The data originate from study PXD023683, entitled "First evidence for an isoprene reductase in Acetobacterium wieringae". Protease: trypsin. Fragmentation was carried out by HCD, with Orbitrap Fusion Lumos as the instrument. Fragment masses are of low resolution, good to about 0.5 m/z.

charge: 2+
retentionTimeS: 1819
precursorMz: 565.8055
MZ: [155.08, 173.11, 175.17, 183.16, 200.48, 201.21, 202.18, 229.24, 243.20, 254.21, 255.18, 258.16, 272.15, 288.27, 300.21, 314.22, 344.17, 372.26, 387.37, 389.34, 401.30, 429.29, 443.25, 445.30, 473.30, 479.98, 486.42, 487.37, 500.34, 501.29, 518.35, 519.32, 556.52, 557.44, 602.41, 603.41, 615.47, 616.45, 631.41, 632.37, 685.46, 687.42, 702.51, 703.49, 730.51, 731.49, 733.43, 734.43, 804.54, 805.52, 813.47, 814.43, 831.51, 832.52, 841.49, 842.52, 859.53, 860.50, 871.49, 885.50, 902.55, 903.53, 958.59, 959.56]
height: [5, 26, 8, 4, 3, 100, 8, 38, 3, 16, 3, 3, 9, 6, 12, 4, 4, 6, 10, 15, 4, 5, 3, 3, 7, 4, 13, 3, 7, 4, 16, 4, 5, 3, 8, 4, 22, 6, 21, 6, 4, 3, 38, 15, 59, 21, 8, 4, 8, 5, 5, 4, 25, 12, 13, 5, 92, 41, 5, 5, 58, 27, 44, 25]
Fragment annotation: 175.17 (y1) | 288.27 (y2) | 387.37 (y3) | 486.42 (y4) | 615.47 (y5) | 730.51 (y6) | 859.53 (y7) | 958.59 (y8) | 479.98 (y8^2) | 173.11 (b2) | 272.15 (b3) | 401.30 (b4) | 841.49 (y7-H2O) | 155.08 (b2-H2O) | 254.21 (b3-H2O) | 487.37 (y4+i) | 616.45 (y5+i) | 731.49 (y6+i) | 860.50 (y7+i) | 959.56 (y8+i)
Top candidate: ATVEDEVVLR (confidence 99%)
Modifications: none
Theoretical neutral mass: 1129.5979 Da
Precursor error: -1.3 ppm
Matched intensity: 45%
Bonds covered: 8 of 9
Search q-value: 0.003
Residues the ladder does not order: A1-T2